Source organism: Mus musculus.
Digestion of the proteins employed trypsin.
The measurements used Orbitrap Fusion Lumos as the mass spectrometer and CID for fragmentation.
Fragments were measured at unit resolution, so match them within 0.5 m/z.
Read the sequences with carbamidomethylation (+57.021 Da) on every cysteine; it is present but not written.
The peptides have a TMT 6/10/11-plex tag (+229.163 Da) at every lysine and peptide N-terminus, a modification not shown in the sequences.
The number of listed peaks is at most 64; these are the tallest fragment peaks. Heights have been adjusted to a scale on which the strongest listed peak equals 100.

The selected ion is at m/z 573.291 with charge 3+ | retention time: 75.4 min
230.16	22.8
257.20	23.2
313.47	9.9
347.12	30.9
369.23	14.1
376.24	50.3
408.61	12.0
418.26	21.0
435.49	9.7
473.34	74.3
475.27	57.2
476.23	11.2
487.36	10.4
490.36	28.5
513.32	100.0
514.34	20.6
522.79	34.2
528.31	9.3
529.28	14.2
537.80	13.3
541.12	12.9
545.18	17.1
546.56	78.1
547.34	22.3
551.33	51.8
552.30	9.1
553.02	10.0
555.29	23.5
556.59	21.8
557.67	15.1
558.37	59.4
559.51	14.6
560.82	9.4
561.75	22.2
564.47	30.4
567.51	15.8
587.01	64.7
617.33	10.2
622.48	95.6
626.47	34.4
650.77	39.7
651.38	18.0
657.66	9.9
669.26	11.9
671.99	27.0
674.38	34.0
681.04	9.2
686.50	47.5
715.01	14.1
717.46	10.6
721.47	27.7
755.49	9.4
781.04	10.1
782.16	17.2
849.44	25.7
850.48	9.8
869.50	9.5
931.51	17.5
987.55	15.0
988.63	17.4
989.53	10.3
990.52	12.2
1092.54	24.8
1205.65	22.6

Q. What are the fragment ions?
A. y_3 (347.12); y_4 (418.26); y_5 (475.27); y_5 isotope (476.23); b_8++ (522.79); y_6-NH3 (529.28); y_6 (546.56); b_9++ (551.33); p-H2O+++ (567.51); b_10++ (587.01); y_7 (617.33); b_11++ (622.48); b_12++ (650.77); y_8 (674.38); b_13++ (686.50); b_14++ (715.01); b_5 (717.46); b_7 (931.51)

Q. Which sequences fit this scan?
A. ETGEAVDLGAAGAGDR
Assignment confidence: confident
Next best: none in contention

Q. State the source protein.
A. Glutamate-rich protein 5 (Erich5, Q8K0S2), residues 345 to 360.

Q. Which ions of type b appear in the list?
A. b5, b7, b8, b9, b10, b11, b12, b13 and b14.